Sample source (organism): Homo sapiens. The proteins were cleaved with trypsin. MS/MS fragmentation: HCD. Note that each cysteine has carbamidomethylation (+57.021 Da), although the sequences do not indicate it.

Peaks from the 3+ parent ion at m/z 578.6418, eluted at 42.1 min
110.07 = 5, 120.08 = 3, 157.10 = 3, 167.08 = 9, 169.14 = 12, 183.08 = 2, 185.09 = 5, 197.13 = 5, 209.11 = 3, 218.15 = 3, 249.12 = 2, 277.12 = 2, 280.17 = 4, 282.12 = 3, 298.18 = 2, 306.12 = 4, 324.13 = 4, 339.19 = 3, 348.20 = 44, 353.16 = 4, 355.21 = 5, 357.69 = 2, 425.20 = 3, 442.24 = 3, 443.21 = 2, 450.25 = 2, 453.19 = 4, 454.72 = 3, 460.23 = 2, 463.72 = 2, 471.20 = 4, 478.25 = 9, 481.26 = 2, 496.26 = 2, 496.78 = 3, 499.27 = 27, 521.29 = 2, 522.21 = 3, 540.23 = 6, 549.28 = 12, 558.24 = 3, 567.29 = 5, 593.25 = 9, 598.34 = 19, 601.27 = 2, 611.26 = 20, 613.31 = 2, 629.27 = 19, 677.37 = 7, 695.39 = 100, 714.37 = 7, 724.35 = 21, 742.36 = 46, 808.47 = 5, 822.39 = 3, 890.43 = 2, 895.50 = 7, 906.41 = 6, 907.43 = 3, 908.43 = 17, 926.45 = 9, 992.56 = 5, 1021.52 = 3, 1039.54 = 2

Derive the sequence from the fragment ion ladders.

A neutral mass of 1732.904 Da follows from the precursor at m/z 578.6418 with charge 3+.

The y series is read from the C-terminus and starts from water plus a proton (19.018):
y2 218.15: +199.13 = possibly A + K
y3 355.21: +137.06 = H
y4 442.24: +87.03 = S
y5 499.27: +57.03 = G
y6 598.34: +99.07 = V
y7 695.39: +97.05 = P
y8 808.47: +113.08 = L/I
y9 895.50: +87.03 = S
y10 992.56: +97.06 = P
MH+ minus the last y ion: 741.35 = a stretch of undetermined residues

b ladder from the N-terminus, baseline proton = 1.007:
b(n) 324.13: +323.12 = possibly H + W
b(n) 471.20: +147.07 = F
b(n) 558.24: +87.04 = S
b(n) 629.27: +71.03 = A
b(n) 742.36: +113.09 = L/I
b(n) 926.45: +184.09 = possibly P + S
b(n) 1039.54: +113.09 = L/I

Putting the steps together: [323.12 Da]FSALPSLPVGSH[199.13 Da]. This is not a full sequence. Read L as L or I.

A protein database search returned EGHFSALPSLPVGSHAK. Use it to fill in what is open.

323.12: EGH, 323.123 by calculation
199.13: AK, 199.132 by calculation
Its calculated mass is 1732.890 Da, and the precursor gives 1732.904.

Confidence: very high
Peak assignments:
110.07 → Imm-H
120.08 → Imm-F
157.10 → internal-VG
167.08 → internal-PS-H2O
169.14 → internal-PV-CO
185.09 → internal-PS
197.13 → internal-PV
209.11 → internal-HA
218.15 → y2
280.17 → internal-LPS-H2O
282.12 → internal-GSH
298.18 → internal-LPS
306.12 → b3-H2O
324.13 → b3
339.19 → y7-H2O^2
348.20 → y7^2
353.16 → internal-GSHA
355.21 → y3
442.24 → y4
443.21 → a4
453.19 → b4-H2O
454.72 → b9-H2O^2
463.72 → b9^2
471.20 → b4
478.25 → internal-PVGSH
481.26 → y5-H2O
496.78 → y10^2
499.27 → y5
540.23 → b5-H2O
549.28 → internal-PVGSHA
558.24 → b5
598.34 → y6
601.27 → a6
611.26 → b6-H2O
629.27 → b6
677.37 → y7-H2O
695.39 → y7
714.37 → a7
724.35 → b7-H2O
742.36 → b7
808.47 → y8
895.50 → y9
908.43 → b9-H2O
926.45 → b9
992.56 → y10
1021.52 → b10-H2O
1039.54 → b10